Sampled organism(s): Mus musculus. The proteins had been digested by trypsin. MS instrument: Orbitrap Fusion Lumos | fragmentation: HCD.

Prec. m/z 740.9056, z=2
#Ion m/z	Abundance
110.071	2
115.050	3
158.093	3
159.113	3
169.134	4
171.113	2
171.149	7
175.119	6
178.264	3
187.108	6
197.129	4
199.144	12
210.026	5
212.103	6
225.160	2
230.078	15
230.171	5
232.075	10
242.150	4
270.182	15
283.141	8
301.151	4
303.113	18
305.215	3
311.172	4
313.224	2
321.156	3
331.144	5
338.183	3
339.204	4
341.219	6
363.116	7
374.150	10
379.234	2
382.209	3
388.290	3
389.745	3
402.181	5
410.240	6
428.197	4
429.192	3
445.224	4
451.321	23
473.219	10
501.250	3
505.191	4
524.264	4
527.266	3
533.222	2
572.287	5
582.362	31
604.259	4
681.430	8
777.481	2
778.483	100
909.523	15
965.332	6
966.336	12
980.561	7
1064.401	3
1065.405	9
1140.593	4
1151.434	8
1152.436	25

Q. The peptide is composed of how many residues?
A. Length: 11 residues.

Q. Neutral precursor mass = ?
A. Subtract 1.00728 from the m/z and multiply the result by 2: 1479.797 Da.

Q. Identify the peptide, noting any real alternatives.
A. VVAAC[Carbamidomethyl]AMPVMK[TMTpro] - 99%

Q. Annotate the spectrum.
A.
169.134,int(PV-CO)
171.113,int(VA)
171.149,a2
197.129,int(PV)
199.144,b2
232.075,int(AC[Carbamidomethyl])
242.150,int(VAA)
270.182,b3
303.113,int(AAC[Carbamidomethyl])
305.215,tag ion
313.224,a4
341.219,b4
363.116,int(C[Carbamidomethyl]AM)
374.150,int(AAC[Carbamidomethyl]A)
402.181,int(VAAC[Carbamidomethyl])
451.321,y1
501.250,b5
572.287,b6
582.362,y2
681.430,y3
778.483,y4
909.523,y5
980.561,y6
1140.593,y7

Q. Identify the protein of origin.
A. NADH-ubiquinone oxidoreductase 75 kDa subunit, mitochondrial (Ndufs1, Q91VD9), residues 88 to 98.

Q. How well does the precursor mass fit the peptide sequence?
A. Calculated m/z 740.9041 implies an error of +2.0 ppm.

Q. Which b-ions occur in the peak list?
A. b2, b3, b4, b5 and b6.